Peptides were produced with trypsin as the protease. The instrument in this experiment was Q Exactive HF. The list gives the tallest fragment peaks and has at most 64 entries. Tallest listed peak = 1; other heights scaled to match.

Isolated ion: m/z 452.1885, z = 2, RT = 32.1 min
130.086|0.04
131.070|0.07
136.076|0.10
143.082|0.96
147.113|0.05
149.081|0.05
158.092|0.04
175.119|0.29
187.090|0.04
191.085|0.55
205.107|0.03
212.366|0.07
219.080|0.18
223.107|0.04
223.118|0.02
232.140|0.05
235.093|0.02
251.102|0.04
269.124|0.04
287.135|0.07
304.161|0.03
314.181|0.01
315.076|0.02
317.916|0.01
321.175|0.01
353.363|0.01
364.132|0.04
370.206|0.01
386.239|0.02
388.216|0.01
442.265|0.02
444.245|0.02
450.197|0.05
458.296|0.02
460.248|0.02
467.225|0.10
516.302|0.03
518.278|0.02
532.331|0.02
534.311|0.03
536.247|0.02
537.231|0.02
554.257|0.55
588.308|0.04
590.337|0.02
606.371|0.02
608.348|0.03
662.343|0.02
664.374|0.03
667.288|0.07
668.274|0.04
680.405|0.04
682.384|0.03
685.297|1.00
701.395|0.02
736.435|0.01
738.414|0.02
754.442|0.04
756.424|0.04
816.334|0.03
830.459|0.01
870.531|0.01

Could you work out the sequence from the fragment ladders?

Converting the precursor at m/z 452.1885 (2+) to neutral mass gives 902.362 Da.

From a start of water plus a proton (19.018), the y ions read from the C-terminal end:
y1 175.119: +156.101 = R
y2 304.161: +129.042 = E
y3 467.225: +163.064 = Y
y4 554.257: +87.032 = S
y5 685.297: +131.040 = M
y6 816.334: +131.037 = M
From the final y ion to the full peptide (MH+): 87.04 = S

The peptide SMMSYER is the match, with a theoretical mass of 902.363 Da.

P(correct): 99%
What each peak is: {"175.119": "y1", "304.161": "y2", "467.225": "y3", "554.257": "y4", "685.297": "y5", "816.334": "y6", "219.080": "b2", "158.092": "y1-NH3", "287.135": "y2-NH3", "450.197": "y3-NH3", "536.247": "y4-H2O", "537.231": "y4-NH3", "667.288": "y5-H2O", "668.274": "y5-NH3", "191.085": "a2", "223.107": "int. SY-CO", "251.102": "int. SY", "136.076": "imm Y"}